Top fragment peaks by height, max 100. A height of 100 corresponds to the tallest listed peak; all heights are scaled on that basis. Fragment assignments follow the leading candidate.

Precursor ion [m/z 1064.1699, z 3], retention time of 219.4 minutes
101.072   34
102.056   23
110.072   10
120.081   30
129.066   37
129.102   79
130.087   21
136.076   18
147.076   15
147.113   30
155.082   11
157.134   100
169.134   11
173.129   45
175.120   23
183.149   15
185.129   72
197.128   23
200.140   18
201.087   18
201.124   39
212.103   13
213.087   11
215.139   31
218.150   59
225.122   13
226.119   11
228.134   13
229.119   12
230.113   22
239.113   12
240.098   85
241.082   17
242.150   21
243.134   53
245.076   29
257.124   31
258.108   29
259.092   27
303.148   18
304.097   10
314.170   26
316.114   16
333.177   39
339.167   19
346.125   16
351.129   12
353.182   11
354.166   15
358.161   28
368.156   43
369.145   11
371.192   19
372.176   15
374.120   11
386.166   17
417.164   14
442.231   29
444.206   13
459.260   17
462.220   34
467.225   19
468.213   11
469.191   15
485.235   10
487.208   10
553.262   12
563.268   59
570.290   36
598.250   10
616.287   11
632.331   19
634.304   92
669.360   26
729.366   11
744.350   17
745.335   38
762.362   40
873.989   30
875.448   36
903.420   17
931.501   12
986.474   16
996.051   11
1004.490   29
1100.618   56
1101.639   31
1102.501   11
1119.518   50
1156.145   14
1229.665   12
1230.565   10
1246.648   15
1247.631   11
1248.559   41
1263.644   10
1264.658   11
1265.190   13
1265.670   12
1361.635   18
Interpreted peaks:
147.113 y1 +K
218.150 y2 +A
333.177 y3 +D
462.220 y4 +E
563.268 y5 +T
634.304 y6 +A
762.362 y7 +Q
875.448 y8 +L
1004.490 y9 +E
1119.518 y10 +D
1248.559 y11 +E
1361.635 y12 +L
185.129 b2 +AL
314.170 b3 +E
442.231 b4 +Q
570.290 b5 +Q
669.360 b6 +V
129.102 y1-H2O
130.087 y1-NH3
200.140 y2-H2O
201.124 y2-NH3
444.206 y4-H2O
744.350 y7-H2O
745.335 y7-NH3
986.474 y9-H2O
1102.501 y10-NH3
553.262 b5-NH3
157.134 a2
212.103 int(TQ-H2O)
215.139 int(LE-CO)
225.122 int(LE-H2O)
228.134 int(QV)
229.119 int(VE)
230.113 int(TQ)
240.098 int(EQ-H2O)
241.082 int(EE-H2O)
242.150 int(QL)
243.134 int(LE)
245.076 int(ED)
257.124 int(QQ)
258.108 int(EQ)
259.092 int(EE)
303.148 int(MK[+43.0058])
316.114 int(EDA)
346.125 int(TED)
353.182 int(LEQ-H2O)
354.166 int(LEE-H2O)
358.161 int(VEE)
368.156 int(EQQ-H2O)
371.192 int(LEQ)
372.176 int(LEE)
374.120 int(EDE)
386.166 int(EQQ)
417.164 int(ATED)
485.235 int(EQQV)
101.072 Imm-Q
102.056 Imm-E
Plausible peptides:
- ALEQQVEEMK[+43.0058]TQLEELEDELQATEDAK (high, 98%)
Mods: carbamylation on K10
Formula: C132H216N34O55S
Calculated mass: 3189.4871 Da
Backbone bonds with an ion: 17 of 26
Protein's organism: Homo sapiens
Order not shown by the fragments: A1-L2, E7-E15

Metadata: The sample analysed here came from Homo sapiens. Conditions of this sample: strain: primary human umbilical vein endothelial cells (HUVEC); material: cells; extract: nuclear protein fraction; treatment: untreated control; method: Q Exactive, data-dependent label-free. Proteins were digested with trypsin. Fragmentation type: HCD.